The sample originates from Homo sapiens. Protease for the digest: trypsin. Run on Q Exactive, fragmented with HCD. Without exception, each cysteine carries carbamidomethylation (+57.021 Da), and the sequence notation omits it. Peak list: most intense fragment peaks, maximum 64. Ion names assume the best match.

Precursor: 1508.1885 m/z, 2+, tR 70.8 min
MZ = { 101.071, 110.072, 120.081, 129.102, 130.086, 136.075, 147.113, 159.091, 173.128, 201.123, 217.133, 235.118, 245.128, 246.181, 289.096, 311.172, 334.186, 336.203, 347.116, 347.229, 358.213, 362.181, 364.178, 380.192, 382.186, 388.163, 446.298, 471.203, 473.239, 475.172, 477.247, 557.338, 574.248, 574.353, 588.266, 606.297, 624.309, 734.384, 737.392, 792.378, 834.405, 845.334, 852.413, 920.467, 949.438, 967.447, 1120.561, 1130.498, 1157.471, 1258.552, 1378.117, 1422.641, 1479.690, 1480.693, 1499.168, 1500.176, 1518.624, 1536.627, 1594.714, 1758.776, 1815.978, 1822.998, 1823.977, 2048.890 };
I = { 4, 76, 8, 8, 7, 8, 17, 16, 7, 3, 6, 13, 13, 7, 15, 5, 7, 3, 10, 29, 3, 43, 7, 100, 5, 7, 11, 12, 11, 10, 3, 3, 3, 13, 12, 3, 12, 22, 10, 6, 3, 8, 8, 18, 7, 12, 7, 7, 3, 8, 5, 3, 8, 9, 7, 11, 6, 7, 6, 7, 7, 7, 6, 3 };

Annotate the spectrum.
147.113 y_1 +K, 246.181 y_2 +V, 347.229 y_3 +T, 446.298 y_4 +V, 574.353 y_5 +Q, 734.384 y_6 +C, 920.467 y_7 +W, 1120.561 y_9 +SL, 1479.690 y_12 +TEE, 1594.714 y_13 +D, 2048.890 y_16 +YQY, 380.192 b_3 +EIH, 477.247 b_4 +P, 624.309 b_5 +F, 737.392 b_6 +I, 852.413 b_7 +D, 967.447 b_8 +D, 1130.498 b_9 +Y, 1258.552 b_10 +Q, 129.102 y_1-H2O, 130.086 y_1-NH3, 557.338 y_5-NH3, 1378.117 y_22-H2O 2+, 362.181 b_3-H2O, 606.297 b_5-H2O, 834.405 b_7-H2O, 949.438 b_8-H2O, 1518.624 b_12-H2O, 1499.168 precursor-H2O 2+, 173.128 internal-SL-CO, 201.123 internal-SL, 217.133 internal-PF-CO, 235.118 internal-HP, 245.128 internal-PF, 289.096 internal-CQ, 347.116 internal-WC, 358.213 internal-PFI, 382.186 internal-HPF, 388.163 internal-CQV, 473.239 internal-PFID, 475.172 internal-WCQ, 588.266 internal-PFIDD, 101.071 immonium Q, 110.072 immonium H, 120.081 immonium F, 136.075 immonium Y, 159.091 immonium W, 1480.693 y_12 M+1

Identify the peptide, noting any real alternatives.
EIHPFIDDYQYDTEESLWCQVTVK (prob. 99%)